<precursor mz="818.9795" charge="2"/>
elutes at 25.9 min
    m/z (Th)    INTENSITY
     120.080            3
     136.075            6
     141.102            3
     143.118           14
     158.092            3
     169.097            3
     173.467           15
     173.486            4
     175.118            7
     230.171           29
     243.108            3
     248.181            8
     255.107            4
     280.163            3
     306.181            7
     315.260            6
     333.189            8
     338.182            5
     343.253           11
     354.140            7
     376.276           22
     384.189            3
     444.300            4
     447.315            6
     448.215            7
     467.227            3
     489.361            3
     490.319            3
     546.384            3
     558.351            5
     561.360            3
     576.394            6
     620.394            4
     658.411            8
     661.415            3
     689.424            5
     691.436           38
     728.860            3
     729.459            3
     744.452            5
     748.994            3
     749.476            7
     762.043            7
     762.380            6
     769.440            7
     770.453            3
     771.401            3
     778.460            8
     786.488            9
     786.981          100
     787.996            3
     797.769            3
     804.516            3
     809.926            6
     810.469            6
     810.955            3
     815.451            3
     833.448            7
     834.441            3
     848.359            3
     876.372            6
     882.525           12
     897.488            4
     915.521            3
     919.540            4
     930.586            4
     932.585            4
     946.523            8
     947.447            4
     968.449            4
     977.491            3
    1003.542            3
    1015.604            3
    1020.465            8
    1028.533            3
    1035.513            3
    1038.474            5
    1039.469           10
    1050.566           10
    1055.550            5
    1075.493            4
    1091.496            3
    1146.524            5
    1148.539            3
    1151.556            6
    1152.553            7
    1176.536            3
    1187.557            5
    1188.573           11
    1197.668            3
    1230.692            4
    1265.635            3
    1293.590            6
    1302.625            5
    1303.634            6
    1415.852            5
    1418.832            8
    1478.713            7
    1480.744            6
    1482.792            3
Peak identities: 376.276 y(1) +K(+229.16), 447.315 y(2) +A, 691.436 y(4) +PF, 804.516 y(5) +I, 932.585 y(6) +Q, 343.253 b(1) +(+229.16)-I, 444.300 b(2) +T, 558.351 b(3) +N, 833.448 b(5) +M(+15.99)Q, 946.523 b(6) +I, 769.440 b(5)-CH4SO, 882.525 b(6)-CH4SO, 315.260 a(1), 786.981 prec-CH4SO 2+, 810.469 prec-NH3 2+, 120.080 Imm-F, 230.171 intact tag
Best match: (+229.16)-ITNM(+15.99)QIPFAK(+229.16)
ID confidence: 99%
Mass error: +1.3 ppm
Explained intensity: 40%
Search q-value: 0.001
Protein: C-type lectin domain-containing protein (CHLRE_03g155750v5, A0A2K3DW02)
Position in protein: 155-164
Stretches of unproven order: P7-F8

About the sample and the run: The sample comes from Chlamydomonas reinhardtii. The digestion used trypsin. Peptides were fragmented with HCD and the spectra were recorded on Orbitrap Fusion.